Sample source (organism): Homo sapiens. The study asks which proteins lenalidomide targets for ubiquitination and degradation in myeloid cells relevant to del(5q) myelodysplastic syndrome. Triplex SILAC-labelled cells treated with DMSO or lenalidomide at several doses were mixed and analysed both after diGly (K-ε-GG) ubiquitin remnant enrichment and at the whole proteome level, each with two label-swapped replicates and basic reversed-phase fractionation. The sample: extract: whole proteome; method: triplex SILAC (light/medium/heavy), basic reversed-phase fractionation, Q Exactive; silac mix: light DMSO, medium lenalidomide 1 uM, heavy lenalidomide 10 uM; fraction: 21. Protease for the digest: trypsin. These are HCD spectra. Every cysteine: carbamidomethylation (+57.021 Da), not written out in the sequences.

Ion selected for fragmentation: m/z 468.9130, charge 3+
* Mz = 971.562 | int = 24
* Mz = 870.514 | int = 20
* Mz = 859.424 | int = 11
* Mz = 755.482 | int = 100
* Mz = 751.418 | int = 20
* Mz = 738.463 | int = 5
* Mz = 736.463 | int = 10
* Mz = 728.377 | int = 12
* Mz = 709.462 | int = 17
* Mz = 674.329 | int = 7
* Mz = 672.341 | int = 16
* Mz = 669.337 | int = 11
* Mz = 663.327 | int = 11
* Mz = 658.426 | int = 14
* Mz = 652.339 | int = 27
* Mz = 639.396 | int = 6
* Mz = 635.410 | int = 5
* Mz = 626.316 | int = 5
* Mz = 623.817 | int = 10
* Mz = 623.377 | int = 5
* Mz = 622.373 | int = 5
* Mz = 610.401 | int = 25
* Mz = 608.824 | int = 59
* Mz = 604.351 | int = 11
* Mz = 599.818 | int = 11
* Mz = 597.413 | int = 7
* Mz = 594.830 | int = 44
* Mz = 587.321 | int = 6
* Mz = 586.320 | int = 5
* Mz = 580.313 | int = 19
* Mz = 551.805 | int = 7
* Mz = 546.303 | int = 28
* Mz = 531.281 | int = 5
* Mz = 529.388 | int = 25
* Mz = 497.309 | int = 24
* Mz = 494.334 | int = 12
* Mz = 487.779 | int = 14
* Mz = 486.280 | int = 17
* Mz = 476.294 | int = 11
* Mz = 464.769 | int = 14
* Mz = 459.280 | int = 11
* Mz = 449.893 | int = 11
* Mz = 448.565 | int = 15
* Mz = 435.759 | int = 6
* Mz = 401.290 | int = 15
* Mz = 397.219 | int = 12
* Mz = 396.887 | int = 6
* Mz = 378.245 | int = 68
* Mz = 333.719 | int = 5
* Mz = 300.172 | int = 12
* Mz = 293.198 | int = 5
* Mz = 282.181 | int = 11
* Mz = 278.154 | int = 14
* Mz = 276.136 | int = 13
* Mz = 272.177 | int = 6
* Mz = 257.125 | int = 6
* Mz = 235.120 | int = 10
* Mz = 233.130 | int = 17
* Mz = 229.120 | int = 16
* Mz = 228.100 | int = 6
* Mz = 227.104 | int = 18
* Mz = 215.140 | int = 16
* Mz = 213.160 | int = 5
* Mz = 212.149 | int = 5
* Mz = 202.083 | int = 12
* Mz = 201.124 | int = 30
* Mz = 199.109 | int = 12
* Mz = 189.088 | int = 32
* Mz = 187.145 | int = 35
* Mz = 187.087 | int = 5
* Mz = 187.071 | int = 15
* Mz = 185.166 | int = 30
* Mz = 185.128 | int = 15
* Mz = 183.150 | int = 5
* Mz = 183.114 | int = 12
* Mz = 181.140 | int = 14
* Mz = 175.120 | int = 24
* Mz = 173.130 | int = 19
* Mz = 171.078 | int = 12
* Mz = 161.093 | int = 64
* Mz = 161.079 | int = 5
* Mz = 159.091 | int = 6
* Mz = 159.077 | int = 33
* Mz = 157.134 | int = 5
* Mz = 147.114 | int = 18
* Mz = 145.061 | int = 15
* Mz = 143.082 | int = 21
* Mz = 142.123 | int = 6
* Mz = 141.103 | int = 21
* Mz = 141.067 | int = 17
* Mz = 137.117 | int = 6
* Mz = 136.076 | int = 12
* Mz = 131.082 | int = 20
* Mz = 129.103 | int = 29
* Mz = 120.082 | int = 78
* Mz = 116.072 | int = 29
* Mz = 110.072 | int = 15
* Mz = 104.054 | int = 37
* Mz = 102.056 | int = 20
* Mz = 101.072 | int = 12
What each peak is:
* 175.120 = y1 +R
* 401.290 = y3 +LI
* 529.388 = y4 +K
* 658.426 = y5 +E
* 755.482 = y6 +P
* 378.245 = y6++
* 870.514 = y7 +D
* 435.759 = y7++
* 971.562 = y8 +T
* 486.280 = y8++
* 551.805 = y9++ +M
* 580.313 = y10++ +G
* 608.824 = y11++ +G
* 652.339 = y12++ +S
* 189.088 = b2 +TS
* 738.463 = y6-NH3
* 599.818 = y11-H2O++
* 171.078 = b2-H2O
* 228.100 = b3-H2O
* 161.093 = a2
* 202.083 = SGG internal
* 102.056 = E immonium
* 104.054 = M immonium
Best hit: TSGGMTDPEKLIR (confidence 99%)
Calculated mass: 1403.7079 Da; Error: +6.6 ppm; Intensity explained: 36%; Bonds covered: 11 of 12; From protein: Dynein axonemal assembly factor 5 (DNAAF5, Q86Y56); Protein's organism: Homo sapiens; Order not fixed by the main ion series: none